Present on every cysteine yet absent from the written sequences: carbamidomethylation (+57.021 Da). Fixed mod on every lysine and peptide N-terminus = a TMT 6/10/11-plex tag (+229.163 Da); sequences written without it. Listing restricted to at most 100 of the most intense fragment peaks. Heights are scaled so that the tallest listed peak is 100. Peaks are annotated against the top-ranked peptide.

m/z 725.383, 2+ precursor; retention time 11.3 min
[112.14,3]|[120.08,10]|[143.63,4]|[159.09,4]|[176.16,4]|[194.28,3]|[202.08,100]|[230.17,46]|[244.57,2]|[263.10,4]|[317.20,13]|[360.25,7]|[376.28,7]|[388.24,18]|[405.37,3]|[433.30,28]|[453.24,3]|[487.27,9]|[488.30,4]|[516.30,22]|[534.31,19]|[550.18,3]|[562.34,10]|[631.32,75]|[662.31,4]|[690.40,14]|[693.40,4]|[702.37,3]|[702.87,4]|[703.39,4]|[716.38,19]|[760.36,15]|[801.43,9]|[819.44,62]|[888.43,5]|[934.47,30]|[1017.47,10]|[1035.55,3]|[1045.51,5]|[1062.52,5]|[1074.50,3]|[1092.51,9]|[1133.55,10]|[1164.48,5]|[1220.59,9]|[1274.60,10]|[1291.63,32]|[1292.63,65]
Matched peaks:
tag ion 230.17
b1 317.20
a2 360.25
y1 376.28
b2 388.24
y2 433.30
a3 488.30
b3 516.30
y3 562.34
b4 631.32
y4 690.40
precursor-H2O++ 716.38
b5 760.36
y5-H2O 801.43
y5 819.44
y6 934.47
b7 1017.47
y7-NH3 1045.51
y7 1062.52
b8 1074.50
y8 1133.55
Top hit: SAQN(deam)EQEGK
Reliability: 99%
Modified residues: deamidation on N4
Calculated monoisotopic mass: 1448.7513 Da
Matched intensity: 56%
Bonds covered: 8 of 8
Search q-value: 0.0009
From protein: Tetratricopeptide repeat protein (EU348_18265, A0A411DRL9)
Precursor neutral mass: 1448.751 Da
Order not shown by the fragments: none

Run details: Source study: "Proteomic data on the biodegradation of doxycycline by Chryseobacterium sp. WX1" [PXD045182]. Taxonomy: Chryseobacterium sp. P567. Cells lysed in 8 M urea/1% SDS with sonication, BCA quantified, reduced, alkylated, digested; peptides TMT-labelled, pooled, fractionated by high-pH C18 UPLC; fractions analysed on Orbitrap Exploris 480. The sample: strain: WX1; material: cells; time: 24 h; medium: doxycycline degradation medium. enzyme=trypsin. Run on Orbitrap Exploris 480, fragmented with HCD.